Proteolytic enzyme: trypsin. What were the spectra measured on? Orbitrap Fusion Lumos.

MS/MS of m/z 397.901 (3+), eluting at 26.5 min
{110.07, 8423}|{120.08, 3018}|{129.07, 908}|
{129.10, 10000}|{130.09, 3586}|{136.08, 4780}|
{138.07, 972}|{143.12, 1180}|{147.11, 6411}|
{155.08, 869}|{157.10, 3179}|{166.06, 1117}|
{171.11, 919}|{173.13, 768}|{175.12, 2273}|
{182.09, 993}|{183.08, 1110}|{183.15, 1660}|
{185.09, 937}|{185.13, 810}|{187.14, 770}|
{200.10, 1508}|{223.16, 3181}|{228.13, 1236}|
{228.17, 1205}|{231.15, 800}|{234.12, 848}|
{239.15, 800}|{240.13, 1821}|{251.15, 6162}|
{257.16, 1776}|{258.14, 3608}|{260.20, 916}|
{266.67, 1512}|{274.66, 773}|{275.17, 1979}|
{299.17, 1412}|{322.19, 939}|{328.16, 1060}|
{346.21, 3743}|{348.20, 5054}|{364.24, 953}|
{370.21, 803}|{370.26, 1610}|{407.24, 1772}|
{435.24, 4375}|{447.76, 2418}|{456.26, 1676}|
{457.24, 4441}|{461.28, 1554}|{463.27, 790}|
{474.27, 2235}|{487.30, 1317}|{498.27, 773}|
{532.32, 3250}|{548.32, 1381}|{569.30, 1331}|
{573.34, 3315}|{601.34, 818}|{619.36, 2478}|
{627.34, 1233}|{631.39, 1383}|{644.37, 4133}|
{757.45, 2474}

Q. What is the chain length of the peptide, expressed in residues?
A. A total of 11 residues.

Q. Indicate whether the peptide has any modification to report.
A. None to report.

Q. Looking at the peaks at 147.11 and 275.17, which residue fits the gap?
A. Subtraction gives 128.06, which matches the residue mass of glutamine (Q) (128.06).

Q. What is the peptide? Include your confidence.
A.
#1 SPLHIAVQAQK | high

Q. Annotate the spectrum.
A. imm H 110.07, y1-H2O 129.10, y1-NH3 130.09, int. AV-CO 143.12, y1 147.11, a2 157.10, int. AV 171.11, b2 185.09, int. IA 185.13, int. QA 200.10, int. LH-CO 223.16, int. VQ 228.13, int. LH 251.15, y2-H2O 257.16, y2-NH3 258.14, b5^2 274.66, y2 275.17, int. AVQ 299.17, int. HIA 322.19, int. QAQ 328.16, y3 346.21, int. PLH 348.20, int. LHI 364.24, int. AVQA 370.21, a4 407.24, b4 435.24, y8^2 447.76, y4-H2O 456.26, y4-NH3 457.24, int. PLHI 461.28, y4 474.27, int. PLHIA 532.32, b5 548.32, y5 573.34, b6-H2O 601.34, b6 619.36, y6-NH3 627.34, int. PLHIAV 631.39, y6 644.37, y7 757.45